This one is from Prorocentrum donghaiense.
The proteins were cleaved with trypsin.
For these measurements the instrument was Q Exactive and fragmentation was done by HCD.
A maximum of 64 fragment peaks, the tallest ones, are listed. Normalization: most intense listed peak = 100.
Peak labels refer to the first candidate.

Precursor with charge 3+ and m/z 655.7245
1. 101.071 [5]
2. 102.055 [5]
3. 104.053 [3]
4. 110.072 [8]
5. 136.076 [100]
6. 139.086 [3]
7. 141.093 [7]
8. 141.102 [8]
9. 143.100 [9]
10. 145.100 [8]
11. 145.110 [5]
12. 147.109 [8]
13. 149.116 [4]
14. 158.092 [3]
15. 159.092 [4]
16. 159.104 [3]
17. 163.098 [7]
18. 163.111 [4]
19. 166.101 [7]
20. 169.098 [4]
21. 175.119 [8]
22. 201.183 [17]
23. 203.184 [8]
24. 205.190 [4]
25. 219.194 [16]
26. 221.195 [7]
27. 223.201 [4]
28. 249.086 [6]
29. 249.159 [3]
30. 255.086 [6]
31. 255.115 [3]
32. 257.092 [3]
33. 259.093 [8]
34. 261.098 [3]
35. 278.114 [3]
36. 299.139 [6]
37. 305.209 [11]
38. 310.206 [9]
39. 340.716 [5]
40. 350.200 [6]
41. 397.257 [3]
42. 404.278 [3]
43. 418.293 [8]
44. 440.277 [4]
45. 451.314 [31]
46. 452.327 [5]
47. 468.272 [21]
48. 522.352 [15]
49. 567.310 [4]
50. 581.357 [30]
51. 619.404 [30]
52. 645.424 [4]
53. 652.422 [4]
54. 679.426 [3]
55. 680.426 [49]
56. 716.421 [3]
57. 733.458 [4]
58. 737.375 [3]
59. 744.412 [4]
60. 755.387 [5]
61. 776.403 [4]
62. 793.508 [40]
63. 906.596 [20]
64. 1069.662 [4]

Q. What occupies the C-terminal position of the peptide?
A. Lysine (K).

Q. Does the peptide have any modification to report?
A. Modified: yes (an iTRAQ 8-plex tag on the N-terminus and an iTRAQ 8-plex tag on K11).

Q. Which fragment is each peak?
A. [(451.314, "y(1)"), (522.352, "y(2)"), (619.404, "y(3)"), (310.206, "y(3)++"), (468.272, "b(1)"), (581.357, "b(2)"), (680.426, "b(3)"), (793.508, "b(4)"), (906.596, "b(5)"), (1069.662, "b(6)"), (716.421, "y(4)-NH3"), (440.277, "a(1)"), (652.422, "a(3)"), (141.102, "int(PA-CO)"), (169.098, "int(PA)"), (278.114, "int(YN)"), (136.076, "imm Y"), (305.209, "intact tag")]

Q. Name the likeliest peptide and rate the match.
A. (+304.21)-YLVLLYYNPAK(+304.21) (0.99)

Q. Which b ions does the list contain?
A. b1, b2, b3, b4, b5 and b6.